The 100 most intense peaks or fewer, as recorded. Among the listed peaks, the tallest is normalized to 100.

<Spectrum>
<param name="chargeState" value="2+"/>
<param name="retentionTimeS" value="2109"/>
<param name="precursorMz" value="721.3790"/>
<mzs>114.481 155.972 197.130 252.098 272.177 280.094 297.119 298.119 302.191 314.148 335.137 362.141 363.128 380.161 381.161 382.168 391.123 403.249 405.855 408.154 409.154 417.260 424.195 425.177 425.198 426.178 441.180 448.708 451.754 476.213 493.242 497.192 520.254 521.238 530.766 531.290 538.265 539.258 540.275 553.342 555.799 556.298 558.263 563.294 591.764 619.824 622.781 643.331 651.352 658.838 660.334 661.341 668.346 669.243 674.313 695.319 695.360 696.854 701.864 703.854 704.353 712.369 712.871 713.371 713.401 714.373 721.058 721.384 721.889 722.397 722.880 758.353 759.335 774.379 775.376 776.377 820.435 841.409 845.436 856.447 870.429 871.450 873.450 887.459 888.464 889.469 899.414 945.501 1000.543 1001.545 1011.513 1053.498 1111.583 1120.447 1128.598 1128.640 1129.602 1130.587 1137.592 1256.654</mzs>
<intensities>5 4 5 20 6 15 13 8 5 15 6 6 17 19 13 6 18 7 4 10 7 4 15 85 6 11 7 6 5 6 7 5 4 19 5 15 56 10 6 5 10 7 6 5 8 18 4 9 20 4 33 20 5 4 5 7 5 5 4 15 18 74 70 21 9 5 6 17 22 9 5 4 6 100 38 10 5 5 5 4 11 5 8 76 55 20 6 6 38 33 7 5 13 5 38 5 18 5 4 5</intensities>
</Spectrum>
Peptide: (cam)-QQQLLNEENLR 40%
Neutral mass: 1440.743 Da
Annotated peaks:
b2-NH3: 297.119
b2: 314.148
b3-H2O: 424.195
b3-NH3: 425.177
b3-H2O M+1: 425.198
b3-NH3 M+1: 426.178
y4: 531.290
b4-NH3: 538.265
y9-H2O^2: 555.799
y9-H2O^2 M+1: 556.298
y10-H2O^2: 619.824
b5-NH3: 651.352
y5: 660.334
y5 M+1: 661.341
prec-H2O^2: 712.369
prec-H2O^2 M+1: 712.871
prec-H2O^2 M+2: 713.371
y6: 774.379
y6 M+1: 775.376
y6 M+2: 776.377
y7-NH3: 870.429
y7: 887.459
y7 M+1: 888.464
y7 M+2: 889.469
y8: 1000.543
y8 M+1: 1001.545
y9-NH3: 1111.583
y9: 1128.598
y9 M+1: 1129.602
y10: 1256.654

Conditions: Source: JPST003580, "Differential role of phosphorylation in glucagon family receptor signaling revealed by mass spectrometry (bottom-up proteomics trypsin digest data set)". The sample comes from Homo sapiens. Recorded for this sample: strain: FreeStyle 293-F; material: cells; treatment: glucagon (1-29); dose: 1 µM; time: 10 min. The proteins were cleaved with trypsin.